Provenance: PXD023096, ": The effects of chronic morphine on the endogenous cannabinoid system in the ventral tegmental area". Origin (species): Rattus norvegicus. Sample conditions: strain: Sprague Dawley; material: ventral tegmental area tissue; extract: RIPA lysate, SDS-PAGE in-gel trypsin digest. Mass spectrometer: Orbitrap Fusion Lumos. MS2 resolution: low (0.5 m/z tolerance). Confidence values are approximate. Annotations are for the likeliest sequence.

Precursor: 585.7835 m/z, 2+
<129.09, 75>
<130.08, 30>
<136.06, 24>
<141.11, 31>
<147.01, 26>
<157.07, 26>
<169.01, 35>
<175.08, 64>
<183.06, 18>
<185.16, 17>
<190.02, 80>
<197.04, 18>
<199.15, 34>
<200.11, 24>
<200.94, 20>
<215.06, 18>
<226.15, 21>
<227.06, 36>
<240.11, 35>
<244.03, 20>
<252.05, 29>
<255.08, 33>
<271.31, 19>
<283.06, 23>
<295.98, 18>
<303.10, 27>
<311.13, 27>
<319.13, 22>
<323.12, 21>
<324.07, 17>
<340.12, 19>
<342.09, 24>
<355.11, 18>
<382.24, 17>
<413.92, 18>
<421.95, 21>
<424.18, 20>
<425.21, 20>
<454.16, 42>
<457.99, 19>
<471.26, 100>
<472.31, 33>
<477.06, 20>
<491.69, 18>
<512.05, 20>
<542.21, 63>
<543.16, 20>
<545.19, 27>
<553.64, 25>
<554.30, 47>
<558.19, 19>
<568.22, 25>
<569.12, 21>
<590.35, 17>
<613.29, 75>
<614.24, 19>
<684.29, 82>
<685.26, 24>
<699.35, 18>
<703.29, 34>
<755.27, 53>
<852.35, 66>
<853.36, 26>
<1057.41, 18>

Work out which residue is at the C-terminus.
Arginine (R)

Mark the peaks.
175.08 = y1+ +R | 303.10 = y2+ +Q | 471.26 = y4+ +PA | 542.21 = y5+ +A | 613.29 = y6+ +A | 684.29 = y7+ +A | 755.27 = y8+ +A | 852.35 = y9+ +P | 190.02 = b1+ +(ac)-M(ox) | 319.13 = b2+ +E | 558.19 = b5+ +PAA | 157.07 = y1-H2O+ | 454.16 = y4-NH3+ | 472.31 = y4+ 13C | 543.16 = y5+ 13C | 614.24 = y6+ 13C | 685.26 = y7+ 13C | 853.36 = y9+ 13C

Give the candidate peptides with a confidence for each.
(ac)-M(ox)EPAAAAPAQR 99%

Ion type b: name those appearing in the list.
b1, b2 and b5.

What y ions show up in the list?
y1, y2, y4, y5, y6, y7, y8 and y9.